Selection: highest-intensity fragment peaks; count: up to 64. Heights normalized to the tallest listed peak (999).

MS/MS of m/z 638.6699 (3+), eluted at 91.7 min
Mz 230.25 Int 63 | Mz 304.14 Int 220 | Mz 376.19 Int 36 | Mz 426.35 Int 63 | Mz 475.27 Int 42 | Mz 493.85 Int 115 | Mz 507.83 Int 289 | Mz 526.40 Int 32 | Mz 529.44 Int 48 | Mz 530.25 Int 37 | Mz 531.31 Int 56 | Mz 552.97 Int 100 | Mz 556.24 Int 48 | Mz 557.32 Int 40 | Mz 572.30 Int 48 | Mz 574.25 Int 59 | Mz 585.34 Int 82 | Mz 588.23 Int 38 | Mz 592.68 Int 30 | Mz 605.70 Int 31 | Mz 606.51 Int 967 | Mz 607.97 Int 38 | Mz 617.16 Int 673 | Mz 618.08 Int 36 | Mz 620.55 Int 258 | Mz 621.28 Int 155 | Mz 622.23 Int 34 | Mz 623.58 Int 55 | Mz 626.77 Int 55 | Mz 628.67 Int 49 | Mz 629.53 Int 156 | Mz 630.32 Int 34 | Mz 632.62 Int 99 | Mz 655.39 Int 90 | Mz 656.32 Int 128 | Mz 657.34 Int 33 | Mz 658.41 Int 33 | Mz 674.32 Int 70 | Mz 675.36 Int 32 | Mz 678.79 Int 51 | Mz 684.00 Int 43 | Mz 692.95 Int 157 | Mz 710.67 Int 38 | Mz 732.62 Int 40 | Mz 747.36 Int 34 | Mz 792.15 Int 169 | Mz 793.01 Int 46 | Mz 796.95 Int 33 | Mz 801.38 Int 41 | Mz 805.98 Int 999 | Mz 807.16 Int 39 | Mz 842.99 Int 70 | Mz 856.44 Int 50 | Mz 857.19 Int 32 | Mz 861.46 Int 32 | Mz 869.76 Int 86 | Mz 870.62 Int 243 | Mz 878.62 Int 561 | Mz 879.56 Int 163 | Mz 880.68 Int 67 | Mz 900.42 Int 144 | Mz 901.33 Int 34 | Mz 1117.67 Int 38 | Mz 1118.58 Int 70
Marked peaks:
m/z 304.14: y2
m/z 426.35: b3++
m/z 507.83: b4++
m/z 617.16: y5
m/z 618.08: y5 13C
m/z 621.28: b6++
m/z 632.62: precursor-H2O+++
m/z 656.32: y6-H2O
m/z 657.34: y6-H2O 13C
m/z 674.32: y6
m/z 675.36: y6 13C
m/z 692.95: b8++
m/z 792.15: y11++
m/z 805.98: b10++
m/z 870.62: b11++
m/z 900.42: y8
m/z 901.33: y8 13C
Matches:
1. [TMT6plex]-TYK[TMT6plex]YPEGSPEER (almost certain, 99%)
PTMs: a TMT 6/10/11-plex tag on the N-terminus and a TMT 6/10/11-plex tag on K3
Monoisotopic mass: 1912.9936 Da
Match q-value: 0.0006
Protein: Protein-glutamine gamma-glutamyltransferase 2 (Tgm2, Q9WVJ6)
Precursor neutral mass: 1912.988 Da
Peptide ends: one end was not made by the enzyme
Order not shown by the fragments: Y2-K3, P5-E6, P9-E10

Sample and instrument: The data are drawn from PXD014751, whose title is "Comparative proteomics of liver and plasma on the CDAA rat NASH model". The sample originates from Rattus norvegicus. The sample: strain: Han Wistar (RjHan:WI); time: 12 weeks on diet; diet: CDAA and CSAA animals mixed in one TMT plex. Protein digestion was performed with trypsin. Fragmentation by CID; spectra measured on Orbitrap Fusion Lumos. Expect fragment mass errors of up to 0.5 m/z.